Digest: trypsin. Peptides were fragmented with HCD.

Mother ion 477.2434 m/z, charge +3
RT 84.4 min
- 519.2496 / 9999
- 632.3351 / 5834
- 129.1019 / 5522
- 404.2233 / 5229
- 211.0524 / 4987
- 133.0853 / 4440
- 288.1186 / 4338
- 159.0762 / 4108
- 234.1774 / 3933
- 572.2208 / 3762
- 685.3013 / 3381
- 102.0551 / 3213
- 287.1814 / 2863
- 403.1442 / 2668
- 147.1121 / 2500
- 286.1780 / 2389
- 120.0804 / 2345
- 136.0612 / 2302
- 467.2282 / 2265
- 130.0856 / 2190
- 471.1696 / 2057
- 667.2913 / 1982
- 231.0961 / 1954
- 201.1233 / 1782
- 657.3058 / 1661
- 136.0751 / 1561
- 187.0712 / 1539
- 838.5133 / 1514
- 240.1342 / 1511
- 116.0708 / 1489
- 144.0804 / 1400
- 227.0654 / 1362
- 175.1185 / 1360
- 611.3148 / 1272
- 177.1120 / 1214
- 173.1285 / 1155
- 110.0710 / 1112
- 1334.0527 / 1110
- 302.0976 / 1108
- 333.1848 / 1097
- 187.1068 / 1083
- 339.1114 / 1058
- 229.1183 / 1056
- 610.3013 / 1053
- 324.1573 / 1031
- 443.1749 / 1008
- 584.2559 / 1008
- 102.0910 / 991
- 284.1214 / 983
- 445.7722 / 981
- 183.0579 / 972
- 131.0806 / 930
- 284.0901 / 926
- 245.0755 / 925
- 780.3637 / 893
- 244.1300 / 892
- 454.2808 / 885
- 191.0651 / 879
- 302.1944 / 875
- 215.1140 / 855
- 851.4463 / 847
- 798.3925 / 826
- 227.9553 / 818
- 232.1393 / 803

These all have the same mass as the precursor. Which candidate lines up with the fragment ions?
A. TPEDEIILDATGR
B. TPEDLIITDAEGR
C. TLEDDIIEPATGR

TPEDEIILDATGR, candidate A.

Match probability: 99%
Fragment ions: immonium E = 102.0551, y1 = 175.1185, y2-NH3 = 215.1140, y2 = 232.1393, int. DAT = 288.1186, y3 = 333.1848, y4 = 404.2233, b4 = 443.1749, int. PEDE = 471.1696, y5 = 519.2496, b5 = 572.2208, int. PEDEI = 584.2559, y6 = 632.3351, a6 = 657.3058, b6-H2O = 667.2913, b6 = 685.3013